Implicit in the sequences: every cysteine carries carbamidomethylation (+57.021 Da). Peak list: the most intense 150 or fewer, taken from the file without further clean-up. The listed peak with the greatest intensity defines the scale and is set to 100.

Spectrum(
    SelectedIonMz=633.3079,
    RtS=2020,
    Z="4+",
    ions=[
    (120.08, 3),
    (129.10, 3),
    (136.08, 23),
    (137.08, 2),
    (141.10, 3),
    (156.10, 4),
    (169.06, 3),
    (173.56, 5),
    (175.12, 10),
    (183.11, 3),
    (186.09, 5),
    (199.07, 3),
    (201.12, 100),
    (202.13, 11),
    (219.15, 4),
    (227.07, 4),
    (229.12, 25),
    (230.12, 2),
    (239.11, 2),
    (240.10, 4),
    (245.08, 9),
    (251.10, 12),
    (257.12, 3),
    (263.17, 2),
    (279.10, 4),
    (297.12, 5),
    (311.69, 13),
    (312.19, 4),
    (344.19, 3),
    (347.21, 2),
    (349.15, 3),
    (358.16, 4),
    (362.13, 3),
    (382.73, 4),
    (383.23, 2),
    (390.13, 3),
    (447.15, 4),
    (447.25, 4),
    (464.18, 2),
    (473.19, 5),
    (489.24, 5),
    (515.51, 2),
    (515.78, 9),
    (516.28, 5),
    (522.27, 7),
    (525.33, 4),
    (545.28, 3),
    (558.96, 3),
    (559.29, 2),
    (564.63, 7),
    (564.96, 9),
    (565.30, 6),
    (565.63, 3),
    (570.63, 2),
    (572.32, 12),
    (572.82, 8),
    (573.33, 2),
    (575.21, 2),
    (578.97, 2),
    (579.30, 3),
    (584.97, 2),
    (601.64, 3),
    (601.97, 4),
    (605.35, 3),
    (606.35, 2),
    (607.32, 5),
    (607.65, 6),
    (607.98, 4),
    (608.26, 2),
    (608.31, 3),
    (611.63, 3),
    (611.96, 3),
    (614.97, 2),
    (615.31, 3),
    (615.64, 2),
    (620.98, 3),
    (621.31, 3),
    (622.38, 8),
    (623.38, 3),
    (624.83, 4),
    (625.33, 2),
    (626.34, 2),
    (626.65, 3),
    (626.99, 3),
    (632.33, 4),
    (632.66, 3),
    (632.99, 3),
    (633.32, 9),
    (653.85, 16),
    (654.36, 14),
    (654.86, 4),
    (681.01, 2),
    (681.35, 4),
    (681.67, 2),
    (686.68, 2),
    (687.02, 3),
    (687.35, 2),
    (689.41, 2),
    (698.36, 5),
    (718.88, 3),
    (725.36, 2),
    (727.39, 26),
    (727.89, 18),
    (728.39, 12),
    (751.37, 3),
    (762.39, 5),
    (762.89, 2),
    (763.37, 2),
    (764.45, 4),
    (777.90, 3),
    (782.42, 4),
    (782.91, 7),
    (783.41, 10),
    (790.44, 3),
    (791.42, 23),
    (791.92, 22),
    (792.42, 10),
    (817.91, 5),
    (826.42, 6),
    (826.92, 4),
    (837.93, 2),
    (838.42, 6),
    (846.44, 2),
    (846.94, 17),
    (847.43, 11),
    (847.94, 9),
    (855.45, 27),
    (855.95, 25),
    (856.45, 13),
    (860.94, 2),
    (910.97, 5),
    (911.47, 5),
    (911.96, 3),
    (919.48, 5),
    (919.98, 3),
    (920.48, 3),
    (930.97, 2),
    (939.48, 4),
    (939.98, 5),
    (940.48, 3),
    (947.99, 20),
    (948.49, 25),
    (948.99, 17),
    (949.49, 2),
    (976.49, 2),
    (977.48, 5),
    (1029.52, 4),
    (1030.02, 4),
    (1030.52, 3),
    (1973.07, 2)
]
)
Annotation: 120.08 (immonium F); 136.08 (immonium Y); 137.08 (immonium Y isotope); 175.12 (y1+); 186.09 (GQ internal); 201.12 (a2+); 202.13 (a2+ isotope); 227.07 (ED-H2O internal); 229.12 (b2+); 230.12 (b2+ isotope); 245.08 (ED internal); 251.10 (DY-CO internal); 257.12 (QQ internal); 263.17 (y4++); 279.10 (DY internal); 311.69 (y5++); 312.19 (y5++ isotope); 344.19 (y9+++); 347.21 (y6++); 349.15 (YGQ internal); 358.16 (b3+); 382.73 (y7++); 383.23 (y7++ isotope); 447.25 (y8++); 464.18 (DYGQ internal); 473.19 (b4+); 515.78 (y9++); 516.28 (y9++ isotope); 525.33 (y4+); 570.63 (y14+++); 572.32 (y10++); 572.82 (y10++ isotope); 573.33 (y10++ 2nd isotope); 605.35 (y5-NH3+); 606.35 (y5-NH3+ isotope); 622.38 (y5+); 623.38 (y5+ isotope); 653.85 (y11++); 654.36 (y11++ isotope); 654.86 (y11++ 2nd isotope); 686.68 (y17+++); 687.02 (y17+++ isotope); 687.35 (y17+++ 2nd isotope); 718.88 (y12-NH3++); 727.39 (y12++); 727.89 (y12++ isotope); 728.39 (y12++ 2nd isotope); 764.45 (y7+); 782.42 (y13-H2O++); 782.91 (y13-NH3++); 783.41 (y13-NH3++ isotope); 791.42 (y13++); 791.92 (y13++ isotope); 792.42 (y13++ 2nd isotope); 846.44 (y14-H2O++); 846.94 (y14-NH3++); 847.43 (y14-NH3++ isotope); 847.94 (y14-NH3++ 2nd isotope); 855.45 (y14++); 855.95 (y14++ isotope); 856.45 (y14++ 2nd isotope); 910.97 (y15-NH3++); 911.47 (y15-NH3++ isotope); 911.96 (y15-NH3++ 2nd isotope); 919.48 (y15++); 919.98 (y15++ isotope); 920.48 (y15++ 2nd isotope); 939.48 (y16-NH3++); 939.98 (y16-NH3++ isotope); 940.48 (y16-NH3++ 2nd isotope); 947.99 (y16++); 948.49 (y16++ isotope); 948.99 (y16++ 2nd isotope); 949.49 (y16++ 3rd isotope); 1029.52 (y17++); 1030.02 (y17++ isotope); 1030.52 (y17++ 2nd isotope)
Possible sequences:
#1 DIEDYGQQQFYLHEAAPPPRR	99%
Calculated monoisotopic mass: 2529.2037 Da
Explained intensity: 73%
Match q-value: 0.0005

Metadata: The protein sample was treated with trypsin for digestion. Instrument = Orbitrap Fusion.